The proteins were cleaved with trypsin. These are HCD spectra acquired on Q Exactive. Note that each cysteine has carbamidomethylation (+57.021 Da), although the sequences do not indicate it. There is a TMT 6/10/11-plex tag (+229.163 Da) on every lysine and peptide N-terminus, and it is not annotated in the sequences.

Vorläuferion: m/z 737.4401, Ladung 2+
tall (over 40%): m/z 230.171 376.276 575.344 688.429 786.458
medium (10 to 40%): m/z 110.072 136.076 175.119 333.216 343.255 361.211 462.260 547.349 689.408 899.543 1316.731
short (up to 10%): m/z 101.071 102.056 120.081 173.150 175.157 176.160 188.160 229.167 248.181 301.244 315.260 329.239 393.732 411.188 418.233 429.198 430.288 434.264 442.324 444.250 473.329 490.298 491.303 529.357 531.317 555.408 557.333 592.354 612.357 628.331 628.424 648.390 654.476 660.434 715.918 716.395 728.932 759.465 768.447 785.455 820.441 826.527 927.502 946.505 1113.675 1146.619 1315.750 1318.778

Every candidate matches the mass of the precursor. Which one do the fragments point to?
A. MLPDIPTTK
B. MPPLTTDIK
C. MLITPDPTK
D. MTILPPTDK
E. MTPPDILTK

It is D, MTILPPTDK. Count of matched b and y ions: 4 for A, 4 for B, 9 for C, 12 for D and 5 for E.

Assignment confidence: 99%
Fragment matches:
tag ion 230.17
a1 333.22
b1 361.21
y1 376.28
y5^2 393.73
int(PPTD) 411.19
a2 434.26
b2-H2O 444.25
b2 462.26
y2 491.30
a3 547.35
b3 575.34
y3 592.35
a4 660.43
b4 688.43
y4 689.41
precursor-NH3^2 728.93
y5-H2O 768.45
y5 786.46
y6 899.54
y8 1113.68